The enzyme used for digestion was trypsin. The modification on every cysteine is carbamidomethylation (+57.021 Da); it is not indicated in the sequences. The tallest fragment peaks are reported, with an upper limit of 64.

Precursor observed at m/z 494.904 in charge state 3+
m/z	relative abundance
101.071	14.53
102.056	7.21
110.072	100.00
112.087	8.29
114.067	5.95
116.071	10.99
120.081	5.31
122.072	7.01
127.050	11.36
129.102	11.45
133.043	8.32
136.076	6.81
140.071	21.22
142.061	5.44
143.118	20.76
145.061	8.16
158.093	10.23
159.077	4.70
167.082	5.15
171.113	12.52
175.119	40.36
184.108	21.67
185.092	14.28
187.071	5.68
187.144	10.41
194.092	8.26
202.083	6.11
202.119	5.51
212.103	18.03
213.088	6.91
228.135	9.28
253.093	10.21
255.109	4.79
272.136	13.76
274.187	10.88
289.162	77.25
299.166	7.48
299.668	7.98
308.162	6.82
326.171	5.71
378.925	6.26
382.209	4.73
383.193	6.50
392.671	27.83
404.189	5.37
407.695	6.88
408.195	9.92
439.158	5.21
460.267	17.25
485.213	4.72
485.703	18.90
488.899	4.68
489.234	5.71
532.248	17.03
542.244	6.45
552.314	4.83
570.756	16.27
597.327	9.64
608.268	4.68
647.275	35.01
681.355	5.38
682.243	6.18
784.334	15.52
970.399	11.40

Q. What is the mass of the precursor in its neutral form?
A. 1481.690 Da, where the mass equals 3 times (m/z − 1.00728).

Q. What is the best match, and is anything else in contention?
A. QTLGLGEHDQDNR (firm, 99%)

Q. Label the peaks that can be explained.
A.
101.071: a1
102.056: imm(E)
110.072: imm(H)
112.087: imm(R-NH3)
143.118: int LG-CO
158.093: y1-NH3
159.077: int GE-CO
171.113: int LG
175.119: y1
187.071: int GE
202.119: a2
212.103: b2-H2O
213.088: b2-NH3
228.135: int GLG
253.093: int HD
272.136: y2-NH3
289.162: y2
326.171: b3-NH3
382.209: b4-H2O
383.193: b4-NH3
392.671: y6(2+)
404.189: y3
439.158: int GEHD
485.703: y8(2+)
488.899: parent-H2O(3+)
489.234: parent-H2O(3+) iso1
532.248: y4
542.244: y9(2+)
552.314: b6-H2O
570.756: y10(2+)
647.275: y5
681.355: b7-H2O
784.334: y6
970.399: y8

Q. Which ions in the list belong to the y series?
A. y1, y2, y3, y4, y5, y6, y8, y9 and y10.

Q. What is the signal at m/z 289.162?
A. Assignment for m/z 289.162: y2, i.e. the last 2 residues (NR), charge 1+.